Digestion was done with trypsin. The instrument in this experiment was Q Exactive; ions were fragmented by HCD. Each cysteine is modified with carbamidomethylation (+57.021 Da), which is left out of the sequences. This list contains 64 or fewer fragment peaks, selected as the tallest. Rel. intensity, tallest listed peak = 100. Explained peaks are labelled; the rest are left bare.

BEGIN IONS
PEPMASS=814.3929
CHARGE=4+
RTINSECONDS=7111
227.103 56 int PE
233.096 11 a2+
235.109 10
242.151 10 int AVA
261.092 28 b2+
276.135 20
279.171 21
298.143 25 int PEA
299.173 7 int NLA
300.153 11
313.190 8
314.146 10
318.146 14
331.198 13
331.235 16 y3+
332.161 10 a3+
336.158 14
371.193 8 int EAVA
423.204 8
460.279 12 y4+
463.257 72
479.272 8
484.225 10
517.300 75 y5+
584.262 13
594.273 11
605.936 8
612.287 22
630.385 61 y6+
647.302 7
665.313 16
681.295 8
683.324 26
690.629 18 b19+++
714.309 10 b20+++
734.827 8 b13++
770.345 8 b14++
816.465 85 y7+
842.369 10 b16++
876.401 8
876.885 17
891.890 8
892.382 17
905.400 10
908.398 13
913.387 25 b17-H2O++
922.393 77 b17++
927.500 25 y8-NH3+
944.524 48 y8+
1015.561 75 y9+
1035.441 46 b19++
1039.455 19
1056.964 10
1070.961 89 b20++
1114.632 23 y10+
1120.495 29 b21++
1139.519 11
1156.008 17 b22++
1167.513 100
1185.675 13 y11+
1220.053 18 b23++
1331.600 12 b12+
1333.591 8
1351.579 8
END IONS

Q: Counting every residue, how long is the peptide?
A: 30 residues.

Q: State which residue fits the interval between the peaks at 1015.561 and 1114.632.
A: The gap equals 99.071 and corresponds to valine (V), which has a residue mass of 99.068.

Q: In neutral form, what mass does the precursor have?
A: First m/z − 1.00728, then × 4: 3253.542 Da.

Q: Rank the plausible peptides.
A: MEVSDREGENLAHAGSCPEAVAQWIGELAK
Assignment confidence: almost certain, 99%
Other contenders: none